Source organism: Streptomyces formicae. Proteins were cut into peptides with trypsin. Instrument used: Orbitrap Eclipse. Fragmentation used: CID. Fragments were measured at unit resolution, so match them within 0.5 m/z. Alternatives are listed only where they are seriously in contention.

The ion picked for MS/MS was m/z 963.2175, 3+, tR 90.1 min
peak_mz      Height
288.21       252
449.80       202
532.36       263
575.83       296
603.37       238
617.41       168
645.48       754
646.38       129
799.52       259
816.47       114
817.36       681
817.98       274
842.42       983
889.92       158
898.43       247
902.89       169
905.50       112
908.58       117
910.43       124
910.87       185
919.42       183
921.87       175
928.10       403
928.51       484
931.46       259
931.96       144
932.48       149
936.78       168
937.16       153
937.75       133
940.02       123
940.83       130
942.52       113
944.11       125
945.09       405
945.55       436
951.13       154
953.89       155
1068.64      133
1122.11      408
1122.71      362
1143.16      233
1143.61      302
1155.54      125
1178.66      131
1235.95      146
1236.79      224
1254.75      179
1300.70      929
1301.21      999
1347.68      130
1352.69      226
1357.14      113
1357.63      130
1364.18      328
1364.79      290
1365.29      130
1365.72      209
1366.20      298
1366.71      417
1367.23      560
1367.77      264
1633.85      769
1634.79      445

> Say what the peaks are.
m/z 288.21: y2
m/z 603.37: y5
m/z 575.83: y7(2+)
m/z 1352.69: y9
m/z 1633.85: y12
m/z 817.36: y12(2+)
m/z 910.87: y14(2+)
m/z 1122.11: y19(2+)
m/z 1178.66: y20(2+)
m/z 1235.95: y21(2+)
m/z 532.36: b2
m/z 645.48: b3
m/z 799.52: b5
m/z 898.43: b6
m/z 1068.64: b8
m/z 1155.54: b9
m/z 1254.75: b10
m/z 1143.61: b17(2+)
m/z 1301.21: b20(2+)
m/z 1357.63: b21(2+)
m/z 951.13: y15-H2O(2+)
m/z 1236.79: b10-H2O
m/z 617.41: a3
m/z 646.38: b3+i
m/z 1634.79: y12+i

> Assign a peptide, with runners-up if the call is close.
(tmtpro)-LNLPGVAVSVPALSDK(tmtpro)DEADLR (0.99)

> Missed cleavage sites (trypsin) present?
1, located after K16.

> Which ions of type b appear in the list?
b2, b3, b5, b6, b8, b9, b10, b17, b20 and b21.